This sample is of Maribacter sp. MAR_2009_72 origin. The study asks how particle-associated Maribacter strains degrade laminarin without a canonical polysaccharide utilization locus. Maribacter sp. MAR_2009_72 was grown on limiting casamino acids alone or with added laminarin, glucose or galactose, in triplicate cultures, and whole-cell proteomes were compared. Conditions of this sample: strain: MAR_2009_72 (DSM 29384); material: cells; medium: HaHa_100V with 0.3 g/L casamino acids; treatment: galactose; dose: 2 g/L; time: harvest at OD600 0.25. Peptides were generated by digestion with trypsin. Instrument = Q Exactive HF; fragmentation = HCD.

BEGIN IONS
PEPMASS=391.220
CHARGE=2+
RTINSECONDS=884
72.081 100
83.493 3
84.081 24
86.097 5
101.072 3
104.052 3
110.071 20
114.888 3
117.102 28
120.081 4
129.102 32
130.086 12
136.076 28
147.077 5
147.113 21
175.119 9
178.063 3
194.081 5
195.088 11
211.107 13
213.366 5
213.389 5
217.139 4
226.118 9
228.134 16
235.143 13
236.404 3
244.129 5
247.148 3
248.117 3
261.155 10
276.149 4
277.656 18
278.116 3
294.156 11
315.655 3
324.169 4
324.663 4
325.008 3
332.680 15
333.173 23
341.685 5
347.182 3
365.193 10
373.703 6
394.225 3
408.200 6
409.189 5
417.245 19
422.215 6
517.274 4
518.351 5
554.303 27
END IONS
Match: VQHGVNK [confident]
PTMs: none
Intensity explained: 66%
Bonds covered: 6 of 6
Precursor neutral mass: 780.425 Da
Stretches of unproven order: none
Peak annotations: 72.081 (imm. V), 84.081 (imm. K-NH3), 101.072 (imm. Q), 110.071 (imm. H), 129.102 (y1-H2O+), 130.086 (y1-NH3+), 147.113 (y1+), 195.088 (int. HG), 211.107 (b2-NH3+), 228.134 (b2+), 244.129 (y2-NH3+), 261.155 (y2+), 277.656 (y5++), 294.156 (int. HGV), 333.173 (y6-NH3++), 341.685 (y6++), 347.182 (b3-H2O+), 365.193 (b3+), 408.200 (int. HGVN), 417.245 (y4+), 422.215 (b4+), 554.303 (y5+)